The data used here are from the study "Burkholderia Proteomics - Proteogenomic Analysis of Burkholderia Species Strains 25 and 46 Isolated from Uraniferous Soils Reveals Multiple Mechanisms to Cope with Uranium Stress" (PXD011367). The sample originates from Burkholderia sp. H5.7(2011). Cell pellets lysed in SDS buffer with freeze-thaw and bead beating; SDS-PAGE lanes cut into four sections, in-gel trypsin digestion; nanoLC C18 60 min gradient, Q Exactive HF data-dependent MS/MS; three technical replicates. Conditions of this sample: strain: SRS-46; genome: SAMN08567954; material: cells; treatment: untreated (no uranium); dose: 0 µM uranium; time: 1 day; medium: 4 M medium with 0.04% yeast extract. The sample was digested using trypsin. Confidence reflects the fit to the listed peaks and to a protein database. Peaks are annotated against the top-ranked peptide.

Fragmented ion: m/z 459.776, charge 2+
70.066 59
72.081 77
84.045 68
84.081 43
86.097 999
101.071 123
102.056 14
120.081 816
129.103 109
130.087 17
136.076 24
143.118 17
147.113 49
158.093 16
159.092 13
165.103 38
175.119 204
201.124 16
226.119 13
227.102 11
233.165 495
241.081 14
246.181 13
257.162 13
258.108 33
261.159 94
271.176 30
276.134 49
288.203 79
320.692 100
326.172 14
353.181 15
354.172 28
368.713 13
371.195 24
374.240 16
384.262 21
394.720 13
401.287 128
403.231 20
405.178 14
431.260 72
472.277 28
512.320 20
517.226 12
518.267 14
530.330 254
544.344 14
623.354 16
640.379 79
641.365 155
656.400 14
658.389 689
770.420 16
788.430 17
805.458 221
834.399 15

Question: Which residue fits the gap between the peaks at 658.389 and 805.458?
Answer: The difference is 147.069, which corresponds to phenylalanine (F), residue mass 147.068.

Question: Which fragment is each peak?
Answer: 175.12 = y1+ | 288.20 = y2+ | 401.29 = y3+ | 530.33 = y4+ | 658.39 = y5+ | 805.46 = y6+ | 403.23 = y6++ | 261.16 = b2+ | 158.09 = y1-NH3+ | 271.18 = y2-NH3+ | 384.26 = y3-NH3+ | 512.32 = y4-H2O+ | 640.38 = y5-H2O+ | 641.37 = y5-NH3+ | 320.69 = y5-H2O++ | 788.43 = y6-NH3+ | 394.72 = y6-NH3++ | 233.17 = a2+ | 258.11 = internal-QE | 276.13 = internal-FQ | 353.18 = internal-QEL-H2O | 371.20 = internal-QEL | 405.18 = internal-FQE | 84.05 = immonium E-H2O | 86.10 = immonium L/I | 101.07 = immonium Q | 102.06 = immonium E | 120.08 = immonium F

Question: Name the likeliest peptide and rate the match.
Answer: LFQELLR
Certainty: secure

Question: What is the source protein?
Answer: Type VI secretion protein (WS90_20690, A0A103ULQ9, Burkholderia cepacia), residues 267 to 273 (other genes whose proteins hold it: 10).

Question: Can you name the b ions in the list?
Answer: b2.

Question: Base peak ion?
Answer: The peak at m/z 86.097 belongs to immonium L/I, i.e. the immonium ion of leucine or isoleucine.

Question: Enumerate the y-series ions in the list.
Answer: y1, y2, y3, y4, y5 and y6.